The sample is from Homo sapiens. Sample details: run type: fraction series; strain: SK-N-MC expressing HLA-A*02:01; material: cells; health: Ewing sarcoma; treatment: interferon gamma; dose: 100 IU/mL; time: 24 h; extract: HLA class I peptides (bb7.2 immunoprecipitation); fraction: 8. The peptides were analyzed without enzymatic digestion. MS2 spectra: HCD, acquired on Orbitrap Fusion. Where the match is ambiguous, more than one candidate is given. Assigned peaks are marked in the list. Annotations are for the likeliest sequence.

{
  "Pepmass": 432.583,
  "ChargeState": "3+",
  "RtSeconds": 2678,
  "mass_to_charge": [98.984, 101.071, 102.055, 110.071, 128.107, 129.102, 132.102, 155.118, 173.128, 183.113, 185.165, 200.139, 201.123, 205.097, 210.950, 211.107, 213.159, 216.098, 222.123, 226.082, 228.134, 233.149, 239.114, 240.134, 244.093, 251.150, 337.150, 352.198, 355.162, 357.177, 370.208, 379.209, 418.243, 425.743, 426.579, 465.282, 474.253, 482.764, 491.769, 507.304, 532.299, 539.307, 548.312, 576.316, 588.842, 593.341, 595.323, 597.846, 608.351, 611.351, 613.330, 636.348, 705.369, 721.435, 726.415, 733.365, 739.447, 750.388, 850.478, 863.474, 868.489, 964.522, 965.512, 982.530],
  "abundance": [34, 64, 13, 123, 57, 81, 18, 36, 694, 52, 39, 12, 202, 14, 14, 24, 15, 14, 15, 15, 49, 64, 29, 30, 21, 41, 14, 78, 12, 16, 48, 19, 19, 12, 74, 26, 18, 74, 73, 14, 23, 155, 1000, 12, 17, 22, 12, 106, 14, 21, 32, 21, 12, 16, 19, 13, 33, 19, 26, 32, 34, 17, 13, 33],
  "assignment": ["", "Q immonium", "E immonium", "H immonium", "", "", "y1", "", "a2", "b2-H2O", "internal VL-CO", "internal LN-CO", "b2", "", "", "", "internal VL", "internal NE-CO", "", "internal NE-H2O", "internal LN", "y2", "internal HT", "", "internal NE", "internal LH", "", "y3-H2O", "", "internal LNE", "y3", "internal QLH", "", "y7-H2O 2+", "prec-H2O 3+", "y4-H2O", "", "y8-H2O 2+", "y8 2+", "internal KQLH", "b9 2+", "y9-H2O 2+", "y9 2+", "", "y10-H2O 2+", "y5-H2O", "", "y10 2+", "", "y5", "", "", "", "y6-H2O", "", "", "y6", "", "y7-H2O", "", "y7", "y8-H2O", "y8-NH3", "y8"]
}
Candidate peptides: {"TVLNEKQLHTL": "99%"}
Modifications: none
Elemental formula: C57H98N16O18
Calculated mass: 1294.7245 Da
Matched intensity: 86%
Measured neutral mass: 1294.727 Da
Stretches of unproven order: Q7-L8